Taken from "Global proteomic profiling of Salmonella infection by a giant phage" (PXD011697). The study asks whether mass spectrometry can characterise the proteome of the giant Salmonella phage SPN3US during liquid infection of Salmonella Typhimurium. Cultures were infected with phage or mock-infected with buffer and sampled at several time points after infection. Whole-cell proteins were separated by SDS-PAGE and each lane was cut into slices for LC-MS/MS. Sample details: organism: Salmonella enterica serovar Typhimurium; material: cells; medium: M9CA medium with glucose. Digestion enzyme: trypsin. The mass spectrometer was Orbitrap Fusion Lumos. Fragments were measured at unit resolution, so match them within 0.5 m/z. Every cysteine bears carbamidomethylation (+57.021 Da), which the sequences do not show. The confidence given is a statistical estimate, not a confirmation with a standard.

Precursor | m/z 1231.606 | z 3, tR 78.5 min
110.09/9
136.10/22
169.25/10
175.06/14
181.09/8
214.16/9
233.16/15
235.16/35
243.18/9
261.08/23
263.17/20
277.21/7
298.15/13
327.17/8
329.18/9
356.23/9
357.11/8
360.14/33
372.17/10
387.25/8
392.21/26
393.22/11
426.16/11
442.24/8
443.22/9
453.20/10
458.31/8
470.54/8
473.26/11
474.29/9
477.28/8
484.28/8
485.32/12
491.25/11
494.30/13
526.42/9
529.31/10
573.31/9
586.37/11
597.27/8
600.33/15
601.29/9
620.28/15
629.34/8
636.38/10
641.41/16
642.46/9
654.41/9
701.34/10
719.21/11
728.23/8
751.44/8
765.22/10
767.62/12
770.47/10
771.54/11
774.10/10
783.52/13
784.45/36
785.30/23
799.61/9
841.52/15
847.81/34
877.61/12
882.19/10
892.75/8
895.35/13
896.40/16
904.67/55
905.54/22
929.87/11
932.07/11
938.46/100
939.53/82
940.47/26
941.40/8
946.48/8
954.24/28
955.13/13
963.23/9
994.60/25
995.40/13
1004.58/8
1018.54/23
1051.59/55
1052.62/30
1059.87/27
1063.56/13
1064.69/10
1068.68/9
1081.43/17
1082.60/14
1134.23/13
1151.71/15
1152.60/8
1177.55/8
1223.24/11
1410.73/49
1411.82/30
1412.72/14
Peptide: YVEVHRPLSPEEEQNVQTM(+15.99)PYVLPAEFTAFR, probability 0.99
Elemental formula: C167H250N42O51S
Monoisotopic mass: 3691.7981 Da
Intensity explained: 46%
Bond coverage: 20 of 30
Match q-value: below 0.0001
Observed mass: 3691.796 Da
Order not shown by the fragments: H5-R6, P7-L8, S9-E11, Q14-N15, Q17-T18, P20-V22, A29-F30
Peak assignments: H immonium = 110.09; Y immonium = 136.10; y1 = 175.06; a2 = 235.16; b2 = 263.17; b3 = 392.21; y3 = 393.22; b4-H2O = 473.26; y4-NH3 = 477.28; b4 = 491.25; y4 = 494.30; y9++ = 526.42; a5 = 600.33; y5 = 641.41; b11++ = 654.41; y6 = 770.47; b13++ = 783.52; b6 = 784.45; b6 M+1 = 785.30; y7 = 841.52; b15++ = 904.67; y8 = 938.46; b16++ = 954.24; b8 = 994.60; b8 M+1 = 995.40; y9 = 1051.59; y9 M+1 = 1052.62; b9-H2O = 1063.56; b18++ = 1068.68; y30+++ = 1177.55; y12 = 1410.73; y12 M+1 = 1411.82